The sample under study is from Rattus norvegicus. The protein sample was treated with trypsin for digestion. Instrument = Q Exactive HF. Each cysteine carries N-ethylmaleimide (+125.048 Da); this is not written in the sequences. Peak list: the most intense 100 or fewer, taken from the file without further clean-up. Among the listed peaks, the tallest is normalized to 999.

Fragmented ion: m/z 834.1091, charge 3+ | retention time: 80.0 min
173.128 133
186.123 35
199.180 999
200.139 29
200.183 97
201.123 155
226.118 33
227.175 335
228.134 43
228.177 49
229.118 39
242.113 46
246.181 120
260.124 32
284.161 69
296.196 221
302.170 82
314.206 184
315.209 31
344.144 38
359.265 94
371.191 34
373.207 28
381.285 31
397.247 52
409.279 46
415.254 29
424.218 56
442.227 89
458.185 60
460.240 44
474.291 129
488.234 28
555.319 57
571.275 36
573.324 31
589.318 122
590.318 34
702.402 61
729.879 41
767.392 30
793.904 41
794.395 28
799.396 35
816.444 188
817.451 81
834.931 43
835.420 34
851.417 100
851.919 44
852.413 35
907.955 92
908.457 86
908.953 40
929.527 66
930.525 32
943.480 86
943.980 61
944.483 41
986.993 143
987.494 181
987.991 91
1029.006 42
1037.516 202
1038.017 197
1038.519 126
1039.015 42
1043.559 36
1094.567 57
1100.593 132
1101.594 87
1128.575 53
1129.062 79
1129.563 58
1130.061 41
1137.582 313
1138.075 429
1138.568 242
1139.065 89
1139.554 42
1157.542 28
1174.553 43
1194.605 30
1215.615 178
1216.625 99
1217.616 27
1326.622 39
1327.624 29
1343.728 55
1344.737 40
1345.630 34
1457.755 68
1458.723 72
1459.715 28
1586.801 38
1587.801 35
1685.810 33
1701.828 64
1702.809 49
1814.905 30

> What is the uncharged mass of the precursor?
2499.305 Da, from (m/z − 1.00728) × 3.

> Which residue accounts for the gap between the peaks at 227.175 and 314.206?
A difference of 87.031 is observed; it matches serine (S), residue mass 87.032.

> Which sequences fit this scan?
{"LISLTSALDENKDGNINIDDLVK": "high"}

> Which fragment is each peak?
246.181 y2, 359.265 y3, 474.291 y4, 589.318 y5, 702.402 y6, 816.444 y7, 929.527 y8, 1100.593 y10, 1215.615 y11, 1586.801 y14, 793.904 y14^2+, 1701.828 y15, 851.417 y15^2+, 1814.905 y16, 907.955 y16^2+, 943.480 y17^2+, 986.993 y18^2+, 1037.516 y19^2+, 1137.582 y21^2+, 227.175 b2, 314.206 b3, 1043.559 b10, 1457.755 b14, 1029.006 y19-NH3^2+, 1128.575 y21-H2O^2+, 1129.062 y21-NH3^2+, 296.196 b3-H2O, 409.279 b4-H2O, 199.180 a2, 173.128 internal-IS-CO, 200.139 internal-NI-CO, 201.123 internal-IS, 228.134 internal-NI, 229.118 internal-LD, 242.113 internal-TSA-H2O, 260.124 internal-TSA, 284.161 internal-SLT-H2O, 302.170 internal-SLT, 344.144 internal-IDD, 373.207 internal-LTSA, 415.254 internal-ISLT, 458.185 internal-NIDD, 200.183 a2 M+1, 228.177 b2 M+1, 315.209 b3 M+1, 590.318 y5 M+1, 817.451 y7 M+1, 851.919 y15^2+ M+1, 908.457 y16^2+ M+1, 908.953 y16^2+ M+2, 930.525 y8 M+1, 943.980 y17^2+ M+1, 944.483 y17^2+ M+2, 987.494 y18^2+ M+1, 987.991 y18^2+ M+2, 1038.017 y19^2+ M+1, 1038.519 y19^2+ M+2, 1039.015 y19^2+ M+3, 1101.594 y10 M+1, 1129.563 y21-NH3^2+ M+1, 1130.061 y21-NH3^2+ M+2, 1138.075 y21^2+ M+1, 1138.568 y21^2+ M+2, 1139.065 y21^2+ M+3, 1216.625 y11 M+1, 1587.801 y14 M+1